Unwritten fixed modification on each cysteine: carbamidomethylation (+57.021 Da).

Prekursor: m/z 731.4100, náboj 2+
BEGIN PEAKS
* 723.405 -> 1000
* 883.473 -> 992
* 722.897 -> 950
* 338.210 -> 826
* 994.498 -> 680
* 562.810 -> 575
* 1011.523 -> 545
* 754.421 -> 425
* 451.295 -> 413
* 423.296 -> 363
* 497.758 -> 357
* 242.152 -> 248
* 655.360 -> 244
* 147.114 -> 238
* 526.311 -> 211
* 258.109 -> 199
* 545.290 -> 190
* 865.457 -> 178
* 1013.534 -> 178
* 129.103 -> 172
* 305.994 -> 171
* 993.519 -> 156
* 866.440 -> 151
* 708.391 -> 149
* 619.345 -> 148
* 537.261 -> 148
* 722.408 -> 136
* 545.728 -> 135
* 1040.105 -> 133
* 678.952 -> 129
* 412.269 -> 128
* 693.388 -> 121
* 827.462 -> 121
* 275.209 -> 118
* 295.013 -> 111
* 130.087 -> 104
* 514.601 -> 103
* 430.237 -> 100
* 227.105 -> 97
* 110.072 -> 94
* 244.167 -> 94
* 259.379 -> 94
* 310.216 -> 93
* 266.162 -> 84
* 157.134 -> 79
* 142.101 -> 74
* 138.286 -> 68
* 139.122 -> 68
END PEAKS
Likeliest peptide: [Gln->pyro-Glu]-QLLLQEVENHKK
Probability correct: 0.99
Matched intensity: 82%
Bond coverage: 10 of 11
Species: Homo sapiens
Measured neutral mass: 1460.805 Da
Fragment assignments:
- 723.405: parent-NH3++ iso1
- 883.473: y7
- 722.897: parent-NH3++
- 338.210: b3
- 994.498: y8-NH3
- 562.810: y9++
- 1011.523: y8
- 754.421: y6
- 451.295: b4
- 423.296: a4
- 497.758: y8-NH3++
- 242.152: internal LQ
- 655.360: y5
- 147.114: y1
- 526.311: y4
- 258.109: internal QE
- 865.457: y7-H2O
- 129.103: y1-H2O
- 993.519: y8-H2O
- 866.440: y7-NH3
- 708.391: b6
- 619.345: y10++
- 722.408: parent-H2O++
- 412.269: y3
- 275.209: y2
- 130.087: y1-NH3
- 110.072: Imm-H
- 310.216: a3
- 266.162: internal HK

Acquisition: The biological material was derived from Homo sapiens. Enzyme: trypsin. Fragmentation used: HCD.